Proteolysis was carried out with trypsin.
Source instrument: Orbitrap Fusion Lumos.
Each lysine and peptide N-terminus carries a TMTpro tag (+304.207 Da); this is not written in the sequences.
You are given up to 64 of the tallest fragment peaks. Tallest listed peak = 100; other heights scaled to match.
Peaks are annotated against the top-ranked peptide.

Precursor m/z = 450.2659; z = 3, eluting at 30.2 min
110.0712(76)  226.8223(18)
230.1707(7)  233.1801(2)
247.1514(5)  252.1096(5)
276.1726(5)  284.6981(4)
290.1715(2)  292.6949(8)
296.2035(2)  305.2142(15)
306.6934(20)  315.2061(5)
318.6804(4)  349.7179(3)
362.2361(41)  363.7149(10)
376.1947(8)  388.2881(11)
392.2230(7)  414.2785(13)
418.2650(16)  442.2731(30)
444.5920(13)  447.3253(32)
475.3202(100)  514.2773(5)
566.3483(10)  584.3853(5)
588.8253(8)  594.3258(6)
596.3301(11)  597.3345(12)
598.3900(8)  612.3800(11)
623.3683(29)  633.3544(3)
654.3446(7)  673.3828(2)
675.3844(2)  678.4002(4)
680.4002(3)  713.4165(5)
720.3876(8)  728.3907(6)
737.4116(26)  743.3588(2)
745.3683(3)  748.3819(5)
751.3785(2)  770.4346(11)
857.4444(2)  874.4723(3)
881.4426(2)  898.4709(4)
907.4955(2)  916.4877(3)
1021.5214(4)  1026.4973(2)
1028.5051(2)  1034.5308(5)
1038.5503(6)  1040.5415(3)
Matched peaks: 566.3483: y2 +DK, 623.3683: y3 +G, 737.4116: y4 +N, 874.4723: y5 +H, 362.2361: b1 +G, 475.3202: b2 +I, 612.3800: b3 +H, 306.6934: b3(2+), 363.7149: b4(2+) +N, 392.2230: b5(2+) +G, 898.4709: b6 +D, 720.3876: y4-17, 857.4444: y5-17, 881.4426: b6-17, 447.3253: a2, 584.3853: a3, 444.5920: precursor-17(3+), 252.1096: int(HN), 110.0712: imm H, 305.2142: tag ion
Top hit: GIHNGDK - 99%
Molecular formula: C46[13C]14H99N13[15N]4O17 | Calculated mass: 1347.7756 Da | Share of listed intensity explained: 61% | Neutral mass: 1347.776 Da | Order not fixed by the main ion series: none